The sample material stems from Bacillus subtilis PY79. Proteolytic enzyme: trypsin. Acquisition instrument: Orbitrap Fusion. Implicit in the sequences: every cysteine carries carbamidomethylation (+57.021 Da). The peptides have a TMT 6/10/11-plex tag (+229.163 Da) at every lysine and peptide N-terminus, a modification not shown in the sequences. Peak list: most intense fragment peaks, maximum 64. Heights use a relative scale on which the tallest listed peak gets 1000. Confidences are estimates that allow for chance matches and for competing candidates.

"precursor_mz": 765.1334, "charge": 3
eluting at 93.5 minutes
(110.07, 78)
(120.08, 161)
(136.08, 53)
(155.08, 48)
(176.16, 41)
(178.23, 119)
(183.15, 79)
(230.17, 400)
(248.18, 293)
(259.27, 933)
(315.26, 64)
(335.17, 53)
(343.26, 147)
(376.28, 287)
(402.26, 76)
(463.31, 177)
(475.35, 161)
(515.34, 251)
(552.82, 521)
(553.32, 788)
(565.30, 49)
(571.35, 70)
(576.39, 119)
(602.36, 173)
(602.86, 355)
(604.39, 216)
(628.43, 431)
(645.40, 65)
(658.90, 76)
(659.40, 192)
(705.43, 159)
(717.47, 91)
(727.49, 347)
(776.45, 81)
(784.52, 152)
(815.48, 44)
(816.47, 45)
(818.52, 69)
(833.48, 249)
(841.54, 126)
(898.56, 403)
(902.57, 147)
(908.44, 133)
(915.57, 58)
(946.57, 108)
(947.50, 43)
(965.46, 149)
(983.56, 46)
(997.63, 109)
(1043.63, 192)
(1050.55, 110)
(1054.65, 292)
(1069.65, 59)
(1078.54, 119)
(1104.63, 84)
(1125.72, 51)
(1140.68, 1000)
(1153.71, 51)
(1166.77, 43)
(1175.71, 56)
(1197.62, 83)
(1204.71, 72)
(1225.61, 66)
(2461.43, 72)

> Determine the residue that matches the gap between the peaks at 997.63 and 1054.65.
For a gap of 57.02, the match is glycine (G), with residue mass 57.02.

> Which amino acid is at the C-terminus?
K, lysine.

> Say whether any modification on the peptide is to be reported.
No, nothing to report.

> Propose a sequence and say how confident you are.
TALLVGGGVGVPPLQELSK
Conf.: secure, 99%
Close rivals: n/a

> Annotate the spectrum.
ion	m/z
cleaved tag	230.17
y1	376.28
b2	402.26
y2	463.31
b3	515.34
internal PPLQE	565.30
y3	576.39
b4	628.43
y4	705.43
b5	727.49
b6	784.52
y5-H2O	815.48
y5-NH3	816.47
b7	841.54
b8	898.56
b9	997.63
y7	1043.63
b10	1054.65
a11	1125.72
y8	1140.68
b11	1153.71